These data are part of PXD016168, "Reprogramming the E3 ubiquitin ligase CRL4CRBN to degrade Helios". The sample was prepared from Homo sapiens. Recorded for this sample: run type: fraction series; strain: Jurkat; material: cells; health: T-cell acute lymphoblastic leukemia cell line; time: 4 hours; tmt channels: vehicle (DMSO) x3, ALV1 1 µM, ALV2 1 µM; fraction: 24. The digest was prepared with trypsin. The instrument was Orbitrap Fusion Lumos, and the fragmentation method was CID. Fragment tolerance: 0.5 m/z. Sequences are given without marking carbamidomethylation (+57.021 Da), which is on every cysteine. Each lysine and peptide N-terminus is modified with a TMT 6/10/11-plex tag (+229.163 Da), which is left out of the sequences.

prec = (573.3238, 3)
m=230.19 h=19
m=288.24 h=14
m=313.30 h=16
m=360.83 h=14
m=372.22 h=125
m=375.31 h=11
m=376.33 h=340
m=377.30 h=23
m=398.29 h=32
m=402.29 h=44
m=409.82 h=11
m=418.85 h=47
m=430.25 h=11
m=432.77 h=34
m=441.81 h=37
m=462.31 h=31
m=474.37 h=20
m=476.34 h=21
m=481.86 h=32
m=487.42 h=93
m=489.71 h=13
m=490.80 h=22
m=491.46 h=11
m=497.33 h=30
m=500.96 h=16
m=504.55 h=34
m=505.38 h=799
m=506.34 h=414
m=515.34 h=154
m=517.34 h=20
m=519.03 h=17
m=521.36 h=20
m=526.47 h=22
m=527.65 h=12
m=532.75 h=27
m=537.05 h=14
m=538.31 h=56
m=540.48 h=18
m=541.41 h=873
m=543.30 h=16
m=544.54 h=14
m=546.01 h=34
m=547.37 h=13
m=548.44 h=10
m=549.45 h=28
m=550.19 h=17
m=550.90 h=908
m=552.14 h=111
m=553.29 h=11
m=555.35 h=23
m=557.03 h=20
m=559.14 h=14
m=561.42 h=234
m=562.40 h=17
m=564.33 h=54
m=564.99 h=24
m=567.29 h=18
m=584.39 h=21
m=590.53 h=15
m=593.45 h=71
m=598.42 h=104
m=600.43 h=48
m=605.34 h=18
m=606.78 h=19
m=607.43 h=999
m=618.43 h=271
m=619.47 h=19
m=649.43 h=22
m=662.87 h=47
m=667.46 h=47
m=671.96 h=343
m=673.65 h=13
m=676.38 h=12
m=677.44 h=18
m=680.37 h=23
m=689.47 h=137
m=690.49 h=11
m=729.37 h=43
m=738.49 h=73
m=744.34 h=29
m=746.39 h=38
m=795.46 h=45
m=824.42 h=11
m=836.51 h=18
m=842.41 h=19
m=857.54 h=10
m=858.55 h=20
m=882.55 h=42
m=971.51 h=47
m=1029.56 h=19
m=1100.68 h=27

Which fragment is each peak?
372.22 = b(2)+, 376.33 = y(1)+, 377.30 = y(1)+ isotope, 398.29 = b(7)++, 418.85 = y(5)++, 432.77 = b(8)-H2O++, 441.81 = b(8)++, 462.31 = y(6)++, 487.42 = y(2)-H2O+, 490.80 = y(7)++, 505.38 = y(2)+, 515.34 = b(9)++, 526.47 = y(8)++, 550.90 = b(10)++, 598.42 = b(11)-H2O++, 600.43 = y(3)-H2O+, 607.43 = b(11)++, 618.43 = y(3)+, 619.47 = y(3)+ isotope, 649.43 = b(5)-H2O+, 662.87 = b(12)-H2O++, 667.46 = b(5)+, 671.96 = b(12)++, 689.47 = y(4)+, 690.49 = y(4)+ isotope, 738.49 = b(6)+, 795.46 = b(7)+, 882.55 = b(8)+, 1100.68 = b(10)+

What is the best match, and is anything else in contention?
AAPPTAGSM[Oxidation]AIEK (near certain)

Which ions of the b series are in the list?
b2, b5, b6, b7, b8, b9, b10, b11 and b12.

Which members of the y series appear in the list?
y1, y2, y3, y4, y5, y6, y7 and y8.